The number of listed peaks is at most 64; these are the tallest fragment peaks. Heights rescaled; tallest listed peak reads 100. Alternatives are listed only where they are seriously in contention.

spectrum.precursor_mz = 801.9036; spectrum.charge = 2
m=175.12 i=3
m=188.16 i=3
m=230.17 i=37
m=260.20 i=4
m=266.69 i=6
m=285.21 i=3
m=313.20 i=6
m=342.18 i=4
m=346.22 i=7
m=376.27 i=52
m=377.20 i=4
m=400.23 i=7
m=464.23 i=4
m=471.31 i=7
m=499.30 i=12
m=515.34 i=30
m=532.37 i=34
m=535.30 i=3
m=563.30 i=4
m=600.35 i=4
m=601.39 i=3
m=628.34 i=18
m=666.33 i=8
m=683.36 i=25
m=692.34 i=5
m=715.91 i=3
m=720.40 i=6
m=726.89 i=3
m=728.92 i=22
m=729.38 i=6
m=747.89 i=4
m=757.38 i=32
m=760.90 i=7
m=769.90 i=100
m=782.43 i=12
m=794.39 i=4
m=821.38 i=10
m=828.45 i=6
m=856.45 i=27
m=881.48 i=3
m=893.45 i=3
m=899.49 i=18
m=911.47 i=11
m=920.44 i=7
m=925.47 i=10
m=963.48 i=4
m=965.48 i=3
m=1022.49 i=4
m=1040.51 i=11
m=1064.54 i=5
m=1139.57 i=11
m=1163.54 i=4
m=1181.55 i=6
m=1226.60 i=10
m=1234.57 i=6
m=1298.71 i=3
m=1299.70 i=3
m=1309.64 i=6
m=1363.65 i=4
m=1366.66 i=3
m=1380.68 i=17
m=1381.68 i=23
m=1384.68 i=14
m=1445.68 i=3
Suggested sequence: [+229.1629]-M[+15.9949]SVEEVC[+47.9847]RK[+229.1629] (confidence 90%)
Elemental formula: C59[13C]8H117N15[15N]2O23S2
Error: -14.5 ppm
Share of listed intensity explained: 67%
Protein match: Sodium/potassium-transporting ATPase subunit alpha-3 (Atp1a3, Q6PIC6)
Precursor neutral mass: 1601.793 Da
Residues the ladder does not order: none
Labelled peaks: {"230.17": "cleaved tag", "376.27": "y1", "377.20": "b1", "400.23": "b2-CH4SO", "464.23": "b2", "499.30": "b3-CH4SO", "515.34": "y2-NH3", "532.37": "y2", "535.30": "a3", "563.30": "b3", "628.34": "b4-CH4SO", "666.33": "y3-NH3", "683.36": "y3", "692.34": "b4", "757.38": "b5-CH4SO", "769.90": "precursor-CH4SO^2+", "782.43": "y4", "821.38": "b5", "856.45": "b6-CH4SO", "893.45": "y5-H2O", "911.47": "y5", "920.44": "b6", "1022.49": "y6-H2O", "1040.51": "y6", "1139.57": "y7", "1163.54": "b8-CH4SO", "1226.60": "y8"}

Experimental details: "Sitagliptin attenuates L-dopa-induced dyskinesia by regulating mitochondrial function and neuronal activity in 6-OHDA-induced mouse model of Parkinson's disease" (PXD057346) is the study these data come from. The sample material stems from Mus musculus. Recorded for this sample: run type: fraction series; material: striatum; mixed conditions: vehicle + L-dopa and sitagliptin + L-dopa; fraction: fraction 01. Proteins were cut into peptides with trypsin. The instrument in this experiment was Orbitrap Exploris 240; ions were fragmented by HCD.